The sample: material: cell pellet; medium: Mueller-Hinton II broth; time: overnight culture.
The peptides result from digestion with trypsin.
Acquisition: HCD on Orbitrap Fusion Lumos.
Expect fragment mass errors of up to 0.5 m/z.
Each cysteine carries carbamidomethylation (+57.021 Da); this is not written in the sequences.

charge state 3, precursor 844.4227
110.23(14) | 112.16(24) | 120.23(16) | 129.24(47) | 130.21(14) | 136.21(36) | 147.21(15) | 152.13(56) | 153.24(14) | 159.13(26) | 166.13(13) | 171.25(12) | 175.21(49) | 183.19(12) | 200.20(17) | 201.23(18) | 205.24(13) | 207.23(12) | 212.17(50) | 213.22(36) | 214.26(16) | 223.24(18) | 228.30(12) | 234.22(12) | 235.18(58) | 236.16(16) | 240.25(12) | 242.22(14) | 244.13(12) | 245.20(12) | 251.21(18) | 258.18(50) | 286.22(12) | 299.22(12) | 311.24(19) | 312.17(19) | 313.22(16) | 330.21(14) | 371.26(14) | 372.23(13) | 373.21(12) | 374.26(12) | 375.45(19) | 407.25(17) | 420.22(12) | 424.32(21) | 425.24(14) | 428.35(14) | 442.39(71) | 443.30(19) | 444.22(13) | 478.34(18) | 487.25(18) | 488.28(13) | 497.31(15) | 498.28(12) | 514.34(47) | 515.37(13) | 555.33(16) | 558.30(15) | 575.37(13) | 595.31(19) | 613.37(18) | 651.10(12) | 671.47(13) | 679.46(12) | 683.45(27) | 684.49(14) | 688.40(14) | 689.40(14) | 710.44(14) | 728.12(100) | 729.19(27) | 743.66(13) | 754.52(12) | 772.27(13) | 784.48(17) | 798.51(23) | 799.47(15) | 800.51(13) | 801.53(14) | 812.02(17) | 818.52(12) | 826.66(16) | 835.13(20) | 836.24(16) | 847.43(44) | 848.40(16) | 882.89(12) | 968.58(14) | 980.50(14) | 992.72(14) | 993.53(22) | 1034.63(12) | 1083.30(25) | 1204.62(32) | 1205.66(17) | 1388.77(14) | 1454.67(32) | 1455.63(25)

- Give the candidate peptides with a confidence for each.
  SAVLSSM(+15.99)QGSLPGGCDAVDKIPVAR
Reliability: firm, 99%
Lower-ranked matches: none

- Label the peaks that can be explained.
  m/z 159.13: b2
m/z 175.21: y1
m/z 240.25: b3-H2O
m/z 258.18: b3
m/z 371.26: b4
m/z 424.32: y4-H2O
m/z 442.39: y4
m/z 443.30: y4 iso1
m/z 555.33: y5
m/z 651.10: y12^2
m/z 679.46: y13^2
m/z 683.45: y6
m/z 684.49: y6 iso1
m/z 728.12: y14^2
m/z 784.48: y15^2
m/z 798.51: y7
m/z 799.47: y7 iso1
m/z 968.58: y9
m/z 1454.67: y14
m/z 1455.63: y14 iso1

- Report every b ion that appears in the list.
  b2, b3 and b4.

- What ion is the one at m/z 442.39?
  m/z 442.39 corresponds to y4, i.e. the last 4 residues (PVAR), charge 1+.